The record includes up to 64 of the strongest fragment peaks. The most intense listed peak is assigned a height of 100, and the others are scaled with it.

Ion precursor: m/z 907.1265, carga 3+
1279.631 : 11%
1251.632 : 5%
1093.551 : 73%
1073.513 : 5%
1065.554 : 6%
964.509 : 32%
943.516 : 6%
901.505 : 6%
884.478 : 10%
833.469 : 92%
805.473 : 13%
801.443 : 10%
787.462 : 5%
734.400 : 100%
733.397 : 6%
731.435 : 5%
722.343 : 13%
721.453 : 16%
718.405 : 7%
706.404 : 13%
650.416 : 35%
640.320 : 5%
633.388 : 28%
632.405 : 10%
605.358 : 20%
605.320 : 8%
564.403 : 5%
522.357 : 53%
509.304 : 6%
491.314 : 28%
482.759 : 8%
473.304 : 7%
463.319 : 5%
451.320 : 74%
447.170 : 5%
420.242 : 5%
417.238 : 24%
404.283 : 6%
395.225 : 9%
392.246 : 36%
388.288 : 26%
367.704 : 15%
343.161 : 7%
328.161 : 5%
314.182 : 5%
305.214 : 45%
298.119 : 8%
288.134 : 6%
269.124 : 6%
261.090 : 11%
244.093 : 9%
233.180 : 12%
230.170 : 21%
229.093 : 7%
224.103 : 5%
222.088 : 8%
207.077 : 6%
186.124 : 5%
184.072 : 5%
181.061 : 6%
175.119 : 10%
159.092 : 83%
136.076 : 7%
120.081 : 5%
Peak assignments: 451.320 is y1, 522.357 is y2, 650.416 is y3, 721.453 is y4, 392.246 is b1, 491.314 is b2, 605.358 is b3, 734.400 is b4, 833.469 is b5, 964.509 is b6, 1093.551 is b7, 1279.631 is b8, 632.405 is y3-18, 633.388 is y3-17, 473.304 is b2-18, 463.319 is a2, 706.404 is a4, 805.473 is a5, 1065.554 is a7, 1251.632 is a8, 229.093 is int(NN), 244.093 is int(NE), 261.090 is int(ME), 328.161 is int(NNV), 343.161 is int(VNE), 447.170 is int(MEW), 159.092 is W immonium, 305.214 is tag ion
Possible peptides:
- [TMTpro]-SVNEVMEWMNNVM[Oxidation]NAQAK[TMTpro]	0.65
- [TMTpro]-SVNEVMEWM[Oxidation]NNVMNAQAK[TMTpro]	0.20
From protein: Heat shock protein 105 kDa (Hsph1, Q66HA8) | Organism: Rattus norvegicus | Neutral mass: 2718.358 Da

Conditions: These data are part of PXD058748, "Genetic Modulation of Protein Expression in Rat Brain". Sample organism: Rattus norvegicus. Recorded for this sample: material: whole brain. Protease for the digest: trypsin. Instrument: Orbitrap Fusion, HCD.